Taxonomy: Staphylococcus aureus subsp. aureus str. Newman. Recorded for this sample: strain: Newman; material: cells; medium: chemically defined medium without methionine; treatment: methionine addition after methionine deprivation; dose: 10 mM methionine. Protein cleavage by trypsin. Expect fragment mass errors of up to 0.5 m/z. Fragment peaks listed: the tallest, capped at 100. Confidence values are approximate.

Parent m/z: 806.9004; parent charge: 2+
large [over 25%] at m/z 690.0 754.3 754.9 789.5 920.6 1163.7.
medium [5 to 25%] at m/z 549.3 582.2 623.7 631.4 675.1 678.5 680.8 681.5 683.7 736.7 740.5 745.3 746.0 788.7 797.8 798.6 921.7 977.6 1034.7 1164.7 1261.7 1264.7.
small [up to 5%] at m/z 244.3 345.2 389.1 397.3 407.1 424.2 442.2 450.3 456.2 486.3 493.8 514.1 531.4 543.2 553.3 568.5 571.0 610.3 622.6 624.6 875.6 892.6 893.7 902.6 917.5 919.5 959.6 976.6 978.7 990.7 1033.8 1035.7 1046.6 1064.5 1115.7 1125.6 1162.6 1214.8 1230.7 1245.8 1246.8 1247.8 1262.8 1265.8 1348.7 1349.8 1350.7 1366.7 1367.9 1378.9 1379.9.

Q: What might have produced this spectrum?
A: FVK[+8.0142]R[+10.0083]EELGGETNES
Posterior probability: 99%
Also possible: none found

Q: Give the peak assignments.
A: 754.3 (b13^2+) | 690.0 (b12^2+) | 789.5 (b6-H2O) | 920.6 (b7) | 1163.7 (b10) | 797.8 (precursor-H2O^2+) | 683.7 (y12^2+) | 675.1 (y12-H2O^2+) | 977.6 (b8) | 921.7 (b7 isotope) | 549.3 (b4) | 678.5 (b5) | 1164.7 (b10 isotope) | 1034.7 (b9) | 1264.7 (b11) | 1246.8 (b11-H2O) | 1230.7 (y11) | 978.7 (b8 isotope) | 892.6 (a7) | 1349.8 (y12-NH3) | 1366.7 (y12) | 1265.8 (b11 isotope) | 959.6 (b8-H2O) | 1378.9 (b12) | 531.4 (b4-H2O) | 450.3 (y4) | 1035.7 (b9 isotope) | 1367.9 (y12 isotope) | 1379.9 (b12 isotope) | 902.6 (b7-H2O) | 1350.7 (y12-NH3 isotope)

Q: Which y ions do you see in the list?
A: y4, y11 and y12.

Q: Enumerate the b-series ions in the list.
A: b4, b5, b7, b8, b9, b10, b11, b12 and b13.

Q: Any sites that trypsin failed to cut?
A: No missed cleavages.